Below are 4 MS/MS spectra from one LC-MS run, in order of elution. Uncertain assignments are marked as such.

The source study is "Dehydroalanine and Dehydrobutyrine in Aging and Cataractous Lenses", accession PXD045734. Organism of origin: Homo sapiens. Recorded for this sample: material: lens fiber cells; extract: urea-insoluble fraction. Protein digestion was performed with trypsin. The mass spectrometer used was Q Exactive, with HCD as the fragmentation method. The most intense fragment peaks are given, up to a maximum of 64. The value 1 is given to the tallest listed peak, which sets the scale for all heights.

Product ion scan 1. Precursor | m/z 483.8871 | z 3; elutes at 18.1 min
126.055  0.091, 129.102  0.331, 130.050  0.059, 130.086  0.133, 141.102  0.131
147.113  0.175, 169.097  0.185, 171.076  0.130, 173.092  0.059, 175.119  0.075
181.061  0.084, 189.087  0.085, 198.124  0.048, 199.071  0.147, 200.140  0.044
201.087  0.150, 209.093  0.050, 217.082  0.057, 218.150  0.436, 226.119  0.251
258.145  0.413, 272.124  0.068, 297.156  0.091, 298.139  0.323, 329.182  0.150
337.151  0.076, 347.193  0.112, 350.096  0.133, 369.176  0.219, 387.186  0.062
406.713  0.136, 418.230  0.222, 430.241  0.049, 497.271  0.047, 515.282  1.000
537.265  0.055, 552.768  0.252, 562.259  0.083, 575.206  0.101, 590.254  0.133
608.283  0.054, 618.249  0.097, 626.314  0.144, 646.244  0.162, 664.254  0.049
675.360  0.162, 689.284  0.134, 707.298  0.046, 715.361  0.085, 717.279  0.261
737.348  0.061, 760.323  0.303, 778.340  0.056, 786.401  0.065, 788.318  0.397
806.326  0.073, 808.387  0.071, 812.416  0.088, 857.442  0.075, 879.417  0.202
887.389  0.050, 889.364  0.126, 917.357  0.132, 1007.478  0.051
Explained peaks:
y5	515.282
y2	218.150
y5^2+	258.145
y1-H2O	129.102
internal-PAE	298.139
y11^2+	552.768
internal-PQ	226.119
y4	418.230
y7^2+	369.176
y9	879.417
internal-PA	169.097
y1	147.113
internal-AE	201.087
y3-H2O	329.182
b2-H2O	199.071
y1-NH3	130.086
internal-PQAAAE[+21.9819]	590.254
b9-H2O	917.357
internal-PA-CO	141.102
y3	347.193
internal-PQA	297.156
a2	189.087
y8	808.387
internal-AEA	272.124
y7	737.348
internal-AE-CO	173.092
b2	217.082
y12-H2O^2+	608.283
y10	1007.478
internal-PQ-CO	198.124
y5-H2O	497.271
y2-H2O	200.140
Interpretation: ESEPQAAAEPAEAK plus a sodium ion in place of a proton (+21.982 Da), site not determined (confidence 90%)
Protein: Brain acid soluble protein 1 (BASP1, P80723)

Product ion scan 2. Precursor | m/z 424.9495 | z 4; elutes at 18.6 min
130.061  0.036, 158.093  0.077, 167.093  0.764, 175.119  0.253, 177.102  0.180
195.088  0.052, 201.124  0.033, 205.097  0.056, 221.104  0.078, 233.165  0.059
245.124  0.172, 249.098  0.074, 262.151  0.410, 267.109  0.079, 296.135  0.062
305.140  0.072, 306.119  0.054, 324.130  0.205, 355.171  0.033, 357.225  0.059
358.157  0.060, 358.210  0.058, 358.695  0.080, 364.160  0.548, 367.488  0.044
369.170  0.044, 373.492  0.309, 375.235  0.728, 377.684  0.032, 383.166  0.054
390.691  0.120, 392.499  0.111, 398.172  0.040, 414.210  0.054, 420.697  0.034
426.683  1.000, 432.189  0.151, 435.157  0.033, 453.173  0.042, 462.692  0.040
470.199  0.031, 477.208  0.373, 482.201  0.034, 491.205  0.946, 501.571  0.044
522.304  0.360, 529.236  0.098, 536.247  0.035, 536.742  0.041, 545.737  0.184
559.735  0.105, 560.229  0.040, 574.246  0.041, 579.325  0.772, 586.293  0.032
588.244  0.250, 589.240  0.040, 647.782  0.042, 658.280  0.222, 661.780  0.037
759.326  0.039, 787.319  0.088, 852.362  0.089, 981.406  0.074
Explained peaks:
b6^2+	426.683
b7^2+	491.205
y5	579.325
a1	167.093
y3	375.235
y2	262.151
y4	522.304
b8^3+	373.492
y1	175.119
b9^2+	588.244
b2	324.130
internal-GF-CO	177.102
y2-NH3	245.124
b9^3+	392.499
b8^2+	559.735
internal-ERQD	529.236
b6	852.362
y6^2+	358.695
internal-EH	267.109
y1-NH3	158.093
b7	981.406
internal-EH-H2O	249.098
b4^2+	305.140
a2	296.135
y3-H2O	357.225
y3-NH3	358.210
internal-GF	205.097
b2-H2O	306.119
y7-H2O^2+	414.210
b1	195.088
y12^3+	501.571
b5^2+	369.170
b3	453.173
b10^2+	661.780
y9-NH3^2+	536.247
precursor-NH3^4+	420.697
b7-H2O^2+	482.201
internal-IS	201.124
Interpretation: [+57.0215]-HEERQDEHGFISR (confidence 55%) / H[+57.0215]EERQDEHGFISR (confidence 20%)
Same sequence; the site is what is uncertain.

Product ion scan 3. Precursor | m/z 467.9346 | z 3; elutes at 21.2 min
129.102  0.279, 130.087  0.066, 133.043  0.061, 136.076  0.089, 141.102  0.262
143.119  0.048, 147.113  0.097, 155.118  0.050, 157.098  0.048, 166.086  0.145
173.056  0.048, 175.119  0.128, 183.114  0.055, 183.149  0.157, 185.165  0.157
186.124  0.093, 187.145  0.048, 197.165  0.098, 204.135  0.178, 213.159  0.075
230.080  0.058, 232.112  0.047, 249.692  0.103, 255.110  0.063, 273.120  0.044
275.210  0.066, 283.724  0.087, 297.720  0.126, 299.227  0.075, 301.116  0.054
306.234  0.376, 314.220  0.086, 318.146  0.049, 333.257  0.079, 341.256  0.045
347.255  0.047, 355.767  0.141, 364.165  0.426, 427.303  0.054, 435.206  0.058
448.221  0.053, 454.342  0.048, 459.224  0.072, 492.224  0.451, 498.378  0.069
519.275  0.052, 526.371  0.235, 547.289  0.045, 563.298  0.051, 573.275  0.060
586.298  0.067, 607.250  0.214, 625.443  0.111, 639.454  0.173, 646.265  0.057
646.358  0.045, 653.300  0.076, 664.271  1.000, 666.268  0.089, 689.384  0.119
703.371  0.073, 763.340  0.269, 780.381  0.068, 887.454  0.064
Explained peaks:
y7	664.271
y5	492.224
y3	364.165
y1-H2O	129.102
y8	763.340
b4	526.371
y6	607.250
y2	204.135
b5	639.454
internal-LV-CO	185.165
y1	147.113
b1	186.124
b2	314.220
internal-LV	213.159
a4	498.378
y1-NH3	130.087
C(cam) immonium	133.043
y4	435.206
y7-H2O	646.265
b3	427.303
internal-GDGA	301.116
internal-GD	173.056
internal-KLVI	454.342
internal-VG	157.098
internal-KLV	341.256
Interpretation: [+57.0215]-KKLVIVGDGAC[+57.0215]GK (confidence 75%) / KK[+57.0215]LVIVGDGAC[+57.0215]GK (confidence 10%) / K[+57.0215]KLVIVGDGAC[+57.0215]GK (confidence 5%)
Same sequence; the site is what is uncertain.

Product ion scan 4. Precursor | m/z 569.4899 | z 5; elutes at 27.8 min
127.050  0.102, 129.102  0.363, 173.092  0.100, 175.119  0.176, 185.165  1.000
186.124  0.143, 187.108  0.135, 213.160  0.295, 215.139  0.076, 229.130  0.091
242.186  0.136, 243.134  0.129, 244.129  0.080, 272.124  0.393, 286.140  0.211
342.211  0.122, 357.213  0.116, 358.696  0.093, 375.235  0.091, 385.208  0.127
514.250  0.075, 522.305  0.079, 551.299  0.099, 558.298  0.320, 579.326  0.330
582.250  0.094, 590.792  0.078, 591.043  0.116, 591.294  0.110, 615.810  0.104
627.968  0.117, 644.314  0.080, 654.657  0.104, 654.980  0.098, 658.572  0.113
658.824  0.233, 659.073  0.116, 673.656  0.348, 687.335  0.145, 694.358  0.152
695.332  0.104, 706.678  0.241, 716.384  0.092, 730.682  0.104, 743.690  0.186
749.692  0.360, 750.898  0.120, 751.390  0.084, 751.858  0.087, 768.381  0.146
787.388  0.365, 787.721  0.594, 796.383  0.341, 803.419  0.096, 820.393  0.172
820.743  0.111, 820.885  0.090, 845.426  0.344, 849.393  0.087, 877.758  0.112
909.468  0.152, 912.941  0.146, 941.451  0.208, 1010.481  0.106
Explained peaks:
a2	185.165
y19^3+ isotope	787.721
internal-GDV	272.124
y19^3+	787.388
y18^3+	749.692
y16^3+	673.656
y7	845.426
y5	579.326
b2	213.160
y17^3+	706.678
internal-LGD	286.140
y1	175.119
y15^2+	912.941
y11^2+	687.335
internal-GK	186.124
a3	242.186
internal-IE	243.134
b4	385.208
a4	357.213
y22^3+	877.758
y6^2+	358.696
y6	716.384
y3	375.235
y12^2+	751.858
y4	522.305
internal-IE-CO	215.139
Interpretation: VLGDVIEVH[+57.0215]GKHEERQDEHGFISR (confidence 25%) / VLGDVIEVHGK[+57.0215]HEERQDEHGFISR (confidence 20%) / VLGDVIEVHGKH[+57.0215]EERQDEHGFISR (confidence 20%)
Same sequence; the site is what is uncertain.